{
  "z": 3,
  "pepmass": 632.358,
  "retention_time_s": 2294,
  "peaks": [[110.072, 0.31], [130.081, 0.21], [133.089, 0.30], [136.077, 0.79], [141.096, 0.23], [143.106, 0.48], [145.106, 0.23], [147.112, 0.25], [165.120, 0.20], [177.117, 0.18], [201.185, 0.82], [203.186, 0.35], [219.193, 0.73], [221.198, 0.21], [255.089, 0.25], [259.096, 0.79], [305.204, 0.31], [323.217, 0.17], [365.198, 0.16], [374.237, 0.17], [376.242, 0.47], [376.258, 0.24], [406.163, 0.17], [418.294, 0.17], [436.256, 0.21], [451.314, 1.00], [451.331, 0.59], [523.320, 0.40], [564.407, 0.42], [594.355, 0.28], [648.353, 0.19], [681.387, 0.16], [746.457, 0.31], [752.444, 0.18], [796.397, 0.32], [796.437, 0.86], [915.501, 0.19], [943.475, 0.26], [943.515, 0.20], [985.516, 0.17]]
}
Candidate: [+304.2054]-AFASDFVTGMIK[+304.2054]
Match confidence: near certain, 99%
Modifications: an iTRAQ 8-plex tag on the N-terminus and an iTRAQ 8-plex tag on K12 | Formula: C73[13C]14H139N19[15N]2O23S | Source protein: Peroxidase (Ahy_A01g004283, A0A445EVF8) | Measured neutral mass: 1894.052 Da | Residues the ladder does not order: A1-F2, D5-F6, V7-M10
Annotation: 451.314 (y1), 523.320 (b2), 564.407 (y2), 594.355 (b3), 681.387 (b4), 943.475 (b6)

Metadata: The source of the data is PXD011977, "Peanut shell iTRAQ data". The specimen is from Arachis hypogaea. Protein cleavage by trypsin. Data were collected on TripleTOF 5600.